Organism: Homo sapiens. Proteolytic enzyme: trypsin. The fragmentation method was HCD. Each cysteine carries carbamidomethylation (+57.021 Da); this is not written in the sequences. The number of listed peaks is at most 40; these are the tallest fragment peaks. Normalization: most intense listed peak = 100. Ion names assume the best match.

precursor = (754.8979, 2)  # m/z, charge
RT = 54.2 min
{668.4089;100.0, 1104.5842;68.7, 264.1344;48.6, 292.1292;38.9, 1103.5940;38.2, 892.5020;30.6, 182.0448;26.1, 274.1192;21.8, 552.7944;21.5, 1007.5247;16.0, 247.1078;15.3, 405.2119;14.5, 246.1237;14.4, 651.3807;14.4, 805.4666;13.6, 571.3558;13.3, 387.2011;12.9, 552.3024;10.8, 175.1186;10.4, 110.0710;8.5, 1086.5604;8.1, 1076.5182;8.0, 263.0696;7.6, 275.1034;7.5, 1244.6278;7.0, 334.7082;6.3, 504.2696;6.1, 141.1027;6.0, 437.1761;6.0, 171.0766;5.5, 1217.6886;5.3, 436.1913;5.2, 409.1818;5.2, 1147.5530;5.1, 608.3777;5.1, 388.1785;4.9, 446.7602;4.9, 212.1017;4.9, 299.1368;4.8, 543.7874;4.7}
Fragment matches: 175.12: y1 +R | 571.36: y5 | 668.41: y6 +P | 334.71: y6²⁺ | 805.47: y7 +H | 892.50: y8 +S | 1007.52: y9 +N[Deamidated] | 504.27: y9²⁺ | 1104.58: y10 +P | 552.79: y10²⁺ | 292.13: b2 +QY | 405.21: b3 +L | 651.38: y6-NH3 | 1086.56: y10-H2O | 543.79: y10-H2O²⁺ | 274.12: b2-H2O | 275.10: b2-NH3 | 387.20: b3-H2O | 264.13: a2 | 437.18: int(PN[Deamidated]SH) | 110.07: Imm-H
Best candidate: QYLPN[Deamidated]SHPPTVVR
Match confidence: very high
PTMs: deamidation on N5; Chemical formula: C68H105N19O20; Monoisotopic mass: 1507.7783 Da; Explained intensity: 72%; Bond coverage: 8 of 12; Taxon: Homo sapiens